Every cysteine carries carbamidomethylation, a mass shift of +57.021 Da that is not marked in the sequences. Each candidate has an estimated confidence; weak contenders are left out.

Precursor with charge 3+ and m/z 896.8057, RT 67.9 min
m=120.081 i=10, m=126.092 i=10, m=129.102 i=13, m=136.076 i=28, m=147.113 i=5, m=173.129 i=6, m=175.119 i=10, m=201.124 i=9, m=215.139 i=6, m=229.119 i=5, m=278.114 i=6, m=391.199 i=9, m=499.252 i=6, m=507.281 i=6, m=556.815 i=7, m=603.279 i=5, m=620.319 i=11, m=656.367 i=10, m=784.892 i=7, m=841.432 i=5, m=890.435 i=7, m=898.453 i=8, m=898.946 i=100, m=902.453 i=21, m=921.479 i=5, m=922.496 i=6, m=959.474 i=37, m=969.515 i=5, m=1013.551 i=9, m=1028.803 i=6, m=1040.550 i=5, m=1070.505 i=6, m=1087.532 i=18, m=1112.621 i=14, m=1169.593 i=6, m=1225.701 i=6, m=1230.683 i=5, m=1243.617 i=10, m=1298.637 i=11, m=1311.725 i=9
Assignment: EILKDETIAVIGYGVQGPGQSMNLR (prob. 0.90)
Mods: none
Monoisotopic mass: 2687.3953 Da
Error: +0.0 ppm
Matched intensity: 43%
Precursor neutral mass: 2687.395 Da
Residues whose order the peaks leave open: E1-A9, G12-Y13, G14-V15, P18-Q20, S21-L24
Annotation: {"y9": 959.474, "imm(Y)": 136.076, "y8": 902.453, "y10": 1087.532, "b10": 1112.621, "y5": 620.319, "y12": 1243.617, "y1": 175.119, "int IGYG": 391.199, "b9": 1013.551, "b10^2": 556.815, "int GYG": 278.114, "y10-17": 1070.505, "b9^2": 507.281, "a2": 215.139, "b11": 1225.701}

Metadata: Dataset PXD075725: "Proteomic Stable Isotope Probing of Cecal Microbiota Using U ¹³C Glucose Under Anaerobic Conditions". The sample: organism: mouse cecal microbiota; treatment: 100% U-13C glucose labelling; medium: deoxygenated M9 medium with 0.3 g/L sodium thioglycolate; setting: anaerobic incubation. The sample was digested using trypsin. The instrument was Orbitrap Fusion Lumos, and the fragmentation method was HCD.